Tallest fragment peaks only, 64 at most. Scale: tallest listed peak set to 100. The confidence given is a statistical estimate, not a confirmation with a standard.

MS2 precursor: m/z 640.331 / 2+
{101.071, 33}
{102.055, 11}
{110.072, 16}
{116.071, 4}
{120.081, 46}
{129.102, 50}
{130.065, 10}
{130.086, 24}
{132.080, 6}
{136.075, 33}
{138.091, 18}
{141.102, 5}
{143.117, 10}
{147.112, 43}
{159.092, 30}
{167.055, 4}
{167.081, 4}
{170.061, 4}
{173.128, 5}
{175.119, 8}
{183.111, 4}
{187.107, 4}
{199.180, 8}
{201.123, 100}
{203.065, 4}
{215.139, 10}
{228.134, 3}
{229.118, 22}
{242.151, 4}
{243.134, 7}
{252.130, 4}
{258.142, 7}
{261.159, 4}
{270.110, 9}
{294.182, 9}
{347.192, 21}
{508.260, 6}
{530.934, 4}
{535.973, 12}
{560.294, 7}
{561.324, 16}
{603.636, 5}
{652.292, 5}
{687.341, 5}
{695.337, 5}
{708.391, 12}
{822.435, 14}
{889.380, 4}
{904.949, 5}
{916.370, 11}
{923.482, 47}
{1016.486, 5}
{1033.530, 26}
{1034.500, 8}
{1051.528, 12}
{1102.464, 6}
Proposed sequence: DLQTNFTIAEK
Certainty: firm, 99%
Next best: n/a
Mods: none
Monoisotopic mass: 1278.6456 Da
Share of listed intensity explained: 61%
Bond coverage: 7 of 10
From protein: Pimeloyl-ACP methyl ester carboxylesterase (SAMN05444388_10276, A0A1M5IGU7)
Taxon: Flavobacterium johnsoniae
Peak assignments:
201.123  a2
129.102  y1-H2O
923.482  y8
120.081  imm F
147.112  y1
101.071  imm Q
1033.530  y9-H2O
130.086  y1-NH3
229.118  b2
347.192  y3
561.324  y5
822.435  y7
708.391  y6
102.055  imm E
215.139  int. TI
258.142  y2-H2O
242.151  int. LQ

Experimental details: The sample comes from Flavobacterium johnsoniae. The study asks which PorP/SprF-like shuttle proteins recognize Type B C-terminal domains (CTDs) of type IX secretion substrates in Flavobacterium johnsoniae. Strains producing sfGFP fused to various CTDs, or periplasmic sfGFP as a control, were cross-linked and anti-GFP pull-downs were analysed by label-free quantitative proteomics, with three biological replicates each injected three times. Recorded for this sample: strain: CJ1827 (streptomycin-resistant derivative of ATCC 17061); material: cell lysate; medium: Casitone Yeast Extract (CYE); extract: anti-GFP co-immunoprecipitation after DSSO cross-linking. The digestion used trypsin. MS used: Q Exactive Plus. Multiply charged fragments may be listed at their singly charged m/z, since the data were charge-deconvoluted.